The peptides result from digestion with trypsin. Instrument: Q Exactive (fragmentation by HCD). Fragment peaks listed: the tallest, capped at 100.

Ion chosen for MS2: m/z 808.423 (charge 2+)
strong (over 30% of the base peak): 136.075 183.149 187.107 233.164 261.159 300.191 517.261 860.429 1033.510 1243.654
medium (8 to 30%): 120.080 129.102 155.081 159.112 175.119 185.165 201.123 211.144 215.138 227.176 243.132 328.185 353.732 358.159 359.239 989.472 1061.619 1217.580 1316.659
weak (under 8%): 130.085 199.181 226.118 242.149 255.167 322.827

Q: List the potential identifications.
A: SVLVDLEPGTMDAIR
Estimated confidence: 99%

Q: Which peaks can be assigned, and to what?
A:
m/z 860.429: y8
m/z 300.191: b3
m/z 187.107: b2
m/z 175.119: y1
m/z 159.112: a2
m/z 1217.580: y11
m/z 1316.659: y12
m/z 328.185: LVD internal
m/z 989.472: y9
m/z 359.239: y3
m/z 358.159: DLE internal

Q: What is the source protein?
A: Tubulin beta chain (TRIADDRAFT_22309, B3RS67, Trichoplax adhaerens), residues 66 to 80.

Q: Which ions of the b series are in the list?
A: b2 and b3.